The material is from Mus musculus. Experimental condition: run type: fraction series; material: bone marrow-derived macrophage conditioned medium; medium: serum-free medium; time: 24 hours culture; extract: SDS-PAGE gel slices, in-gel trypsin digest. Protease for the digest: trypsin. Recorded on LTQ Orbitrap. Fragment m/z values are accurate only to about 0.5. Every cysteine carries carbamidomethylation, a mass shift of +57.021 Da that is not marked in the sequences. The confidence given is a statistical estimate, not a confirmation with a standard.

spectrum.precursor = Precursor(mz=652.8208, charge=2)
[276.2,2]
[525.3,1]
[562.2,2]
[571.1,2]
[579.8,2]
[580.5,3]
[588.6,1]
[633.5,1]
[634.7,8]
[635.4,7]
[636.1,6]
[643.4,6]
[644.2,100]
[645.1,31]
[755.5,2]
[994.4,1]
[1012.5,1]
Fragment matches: [(276.2, "y2 +EK"), (643.4, "b5"), (644.2, "precursor-H2O^2")]
Ranked matches:
#1 QQEKEEKEEK | 90%
Chemical formula: C53H89N15O23 | Calculated mass: 1303.6256 Da | Matched intensity: 61% | Backbone bonds with an ion: 2 of 9 | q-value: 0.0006 | From protein: Proteasome activator complex subunit 1 (Psme1, P97371) | Position in protein: 80-89 | Order not fixed by the main ion series: Q1-E5, E6-E8, E9-K10